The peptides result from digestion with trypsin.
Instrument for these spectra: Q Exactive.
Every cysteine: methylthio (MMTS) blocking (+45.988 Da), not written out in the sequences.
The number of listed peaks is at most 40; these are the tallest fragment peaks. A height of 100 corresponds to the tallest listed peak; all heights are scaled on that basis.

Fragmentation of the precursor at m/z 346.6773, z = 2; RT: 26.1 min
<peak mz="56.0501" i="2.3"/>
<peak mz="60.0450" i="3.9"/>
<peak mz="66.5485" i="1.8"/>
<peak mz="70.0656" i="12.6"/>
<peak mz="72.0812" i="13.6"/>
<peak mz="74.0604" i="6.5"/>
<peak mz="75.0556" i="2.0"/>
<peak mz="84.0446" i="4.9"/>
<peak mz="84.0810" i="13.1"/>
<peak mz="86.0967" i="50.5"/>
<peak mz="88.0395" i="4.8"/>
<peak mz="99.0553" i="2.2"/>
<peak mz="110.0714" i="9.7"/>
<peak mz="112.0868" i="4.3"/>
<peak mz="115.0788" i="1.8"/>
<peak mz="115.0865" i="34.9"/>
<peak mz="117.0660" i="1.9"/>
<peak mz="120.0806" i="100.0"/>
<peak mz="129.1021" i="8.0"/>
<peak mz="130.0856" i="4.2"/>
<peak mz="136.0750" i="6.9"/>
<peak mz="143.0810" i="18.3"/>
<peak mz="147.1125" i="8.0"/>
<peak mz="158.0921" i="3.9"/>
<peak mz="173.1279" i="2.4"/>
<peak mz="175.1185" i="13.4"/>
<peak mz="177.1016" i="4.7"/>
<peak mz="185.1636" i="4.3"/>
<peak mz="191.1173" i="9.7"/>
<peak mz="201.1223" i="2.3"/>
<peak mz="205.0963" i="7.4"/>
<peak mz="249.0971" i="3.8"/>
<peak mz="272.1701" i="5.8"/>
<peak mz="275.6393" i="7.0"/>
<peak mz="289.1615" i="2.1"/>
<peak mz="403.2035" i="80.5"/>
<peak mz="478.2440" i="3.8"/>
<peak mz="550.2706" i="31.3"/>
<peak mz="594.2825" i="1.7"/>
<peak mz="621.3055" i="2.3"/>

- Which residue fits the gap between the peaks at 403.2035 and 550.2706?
  A gap of 147.0671 fits phenylalanine (F), residue mass 147.0684.

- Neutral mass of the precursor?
  691.340 Da, from (m/z − 1.00728) × 2.

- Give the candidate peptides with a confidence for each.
  AAFGGGGR [0.99]

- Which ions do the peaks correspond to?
  imm. R-NH3 at 112.0868 | a2+ at 115.0865 | imm. F at 120.0806 | b2+ at 143.0810 | y1-NH3+ at 158.0921 | y1+ at 175.1185 | internal FG-CO at 177.1016 | internal FG at 205.0963 | y6++ at 275.6393 | y3+ at 289.1615 | y5+ at 403.2035 | y6+ at 550.2706 | y7+ at 621.3055

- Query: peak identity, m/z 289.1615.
  The ion y3+ gives the peak at m/z 289.1615; it corresponds to the last 3 residues (GGR), charge 1+.

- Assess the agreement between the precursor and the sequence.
  The calculated m/z equals 346.6774; accordingly, the error equals -0.2 ppm.

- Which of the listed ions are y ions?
  y1, y3, y5, y6 and y7.

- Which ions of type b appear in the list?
  b2.